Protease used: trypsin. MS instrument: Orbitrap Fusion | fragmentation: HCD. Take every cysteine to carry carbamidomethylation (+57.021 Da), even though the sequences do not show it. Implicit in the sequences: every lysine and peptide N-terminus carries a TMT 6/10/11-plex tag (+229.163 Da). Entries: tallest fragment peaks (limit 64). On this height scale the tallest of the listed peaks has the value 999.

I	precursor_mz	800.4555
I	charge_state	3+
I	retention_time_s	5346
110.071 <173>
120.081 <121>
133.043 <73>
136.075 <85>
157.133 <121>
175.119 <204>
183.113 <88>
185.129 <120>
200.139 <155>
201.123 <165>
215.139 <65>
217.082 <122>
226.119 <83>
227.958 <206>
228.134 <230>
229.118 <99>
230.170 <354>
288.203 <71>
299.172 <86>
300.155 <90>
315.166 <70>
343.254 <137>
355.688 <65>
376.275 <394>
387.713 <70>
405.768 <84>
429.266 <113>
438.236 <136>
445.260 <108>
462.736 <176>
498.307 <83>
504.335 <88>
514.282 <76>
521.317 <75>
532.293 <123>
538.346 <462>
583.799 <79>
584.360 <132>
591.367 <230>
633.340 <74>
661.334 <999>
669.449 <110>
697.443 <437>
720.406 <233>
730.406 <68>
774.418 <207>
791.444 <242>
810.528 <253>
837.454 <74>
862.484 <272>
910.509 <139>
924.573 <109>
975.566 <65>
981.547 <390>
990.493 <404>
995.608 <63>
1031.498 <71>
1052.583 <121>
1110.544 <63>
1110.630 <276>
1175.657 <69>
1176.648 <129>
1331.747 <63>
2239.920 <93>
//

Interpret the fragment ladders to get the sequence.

The precursor ion at m/z 800.4555 carries charge 3+, so its neutral mass is 2398.345 Da.

From a start of water plus a proton (19.018), the y ions read from the C-terminal end:
y1 376.275: +357.257 = K(+229.16)
y2 504.335: +128.060 = Q
y3 591.367: +87.032 = S
y4 720.406: +129.039 = E
y5 791.444: +71.038 = A
y6 862.484: +71.040 = A
y7 975.566: +113.082 = L/I
y9 1176.648: +201.082 = a gap, perhaps N + S
Final y -> MH+: 1222.70 = a gap (residues unknown)

The b-ion series, read from the N-terminus, with a start of 1.007 (one proton):
b1 343.254: +342.247 = L/I with the terminal +229.16
b 584.360: +241.106 = a gap (residues unknown)
b 697.443: +113.083 = L/I
b 810.528: +113.085 = L/I
b 924.573: +114.045 = N
b 995.608: +71.035 = A
b 1110.630: +115.022 = D

b 1110.630 plus y 1176.648 differs from the neutral mass plus two protons by 113.08 = L/I

So far the sequence reads L[gap 241.106]LLNADL[gap 201.082]LAAESQK, with masses in place of the unread parts. Leu and Ile weigh the same, so both are written L.

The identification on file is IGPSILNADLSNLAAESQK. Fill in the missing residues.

- GPS: calculated 241.106, observed 241.106
- SN: calculated 201.075, observed 201.082
Peptide mass: 2398.347 Da (calculated).

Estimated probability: 99%
Fragment matches: 697.443 b5, 376.275 y1, 230.170 cleaved tag, 1110.630 b9, 862.484 y6, 810.528 b6, 791.444 y5, 720.406 y4, 591.367 y3, 774.418 y5-17, 343.254 b1, 584.360 b4, 1176.648 y9, 669.449 a5, 924.573 b7, 300.155 internal-ADL, 504.335 y2, 299.172 internal-LNA, 315.166 internal-LSN, 387.713 y5-17^2, 975.566 y7, 995.608 b8